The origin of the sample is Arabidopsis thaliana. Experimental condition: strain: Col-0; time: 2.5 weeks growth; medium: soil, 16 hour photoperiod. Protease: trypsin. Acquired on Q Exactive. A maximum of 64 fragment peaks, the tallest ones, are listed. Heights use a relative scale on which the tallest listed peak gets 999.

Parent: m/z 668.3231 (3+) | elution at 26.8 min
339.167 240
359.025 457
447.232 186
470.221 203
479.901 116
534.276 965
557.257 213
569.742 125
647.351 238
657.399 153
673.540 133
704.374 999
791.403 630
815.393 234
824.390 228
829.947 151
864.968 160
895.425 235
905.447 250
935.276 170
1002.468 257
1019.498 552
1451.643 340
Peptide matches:
- EQVPVSGESANNSGLSNTGR, probability 90%
Modified residues: none; Calculated monoisotopic mass: 2001.9352 Da; Matched intensity: 53%; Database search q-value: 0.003; Protein match: Small ribosomal subunit protein uS11m (NFD3, Q8VZT8); Residues: 43-62; Taxon: Arabidopsis thaliana; Neutral mass: 2001.947 Da
Assignments: 447.232 = y4; 647.351 = y6; 704.374 = y7; 791.403 = y8; 905.447 = y9; 1019.498 = y10; 1002.468 = y10-NH3; 339.167 = b3-H2O; 895.425 = b9-H2O; 557.257 = int PVSGES